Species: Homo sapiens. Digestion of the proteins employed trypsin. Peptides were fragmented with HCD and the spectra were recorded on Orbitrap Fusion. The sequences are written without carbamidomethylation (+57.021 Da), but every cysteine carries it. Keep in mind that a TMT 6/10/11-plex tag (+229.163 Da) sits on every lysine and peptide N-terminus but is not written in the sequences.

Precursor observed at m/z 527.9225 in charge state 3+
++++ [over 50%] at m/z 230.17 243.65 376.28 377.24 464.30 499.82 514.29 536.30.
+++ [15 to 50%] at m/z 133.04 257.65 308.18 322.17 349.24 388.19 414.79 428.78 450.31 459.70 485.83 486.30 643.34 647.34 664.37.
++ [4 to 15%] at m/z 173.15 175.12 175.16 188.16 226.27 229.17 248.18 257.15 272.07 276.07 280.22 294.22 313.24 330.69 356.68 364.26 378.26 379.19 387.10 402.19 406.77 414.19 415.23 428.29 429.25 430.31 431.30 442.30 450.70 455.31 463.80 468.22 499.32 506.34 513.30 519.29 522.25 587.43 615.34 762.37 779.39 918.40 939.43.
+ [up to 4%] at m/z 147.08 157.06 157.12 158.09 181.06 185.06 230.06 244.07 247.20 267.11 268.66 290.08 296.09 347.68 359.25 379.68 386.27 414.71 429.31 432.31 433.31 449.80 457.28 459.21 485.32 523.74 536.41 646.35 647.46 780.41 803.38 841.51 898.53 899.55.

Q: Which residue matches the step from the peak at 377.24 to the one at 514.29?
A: The gap comes to 137.05. The residue that fits is histidine (H), residue mass 137.06.

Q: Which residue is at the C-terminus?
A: That is lysine (K).

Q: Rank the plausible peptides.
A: FHECDQCK - high

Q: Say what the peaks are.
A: 230.17 whole tag, 514.29 b2, 377.24 b1, 536.30 y2, 376.28 y1, 257.65 b2^2, 647.34 y3-17, 133.04 imm. C(cam), 322.17 b3^2, 643.34 b3, 486.30 a2, 459.70 b5^2, 349.24 a1, 664.37 y3, 918.40 b5, 779.39 y4, 402.19 b4^2, 615.34 a3, 939.43 y5, 450.70 b5-18^2, 519.29 y2-17, 522.25 precursor-17^3, 762.37 y4-17, 646.35 y3-18, 268.66 y2^2, 523.74 b6^2, 359.25 y1-17

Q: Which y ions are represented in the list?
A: y1, y2, y3, y4 and y5.

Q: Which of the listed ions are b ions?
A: b1, b2, b3, b4, b5 and b6.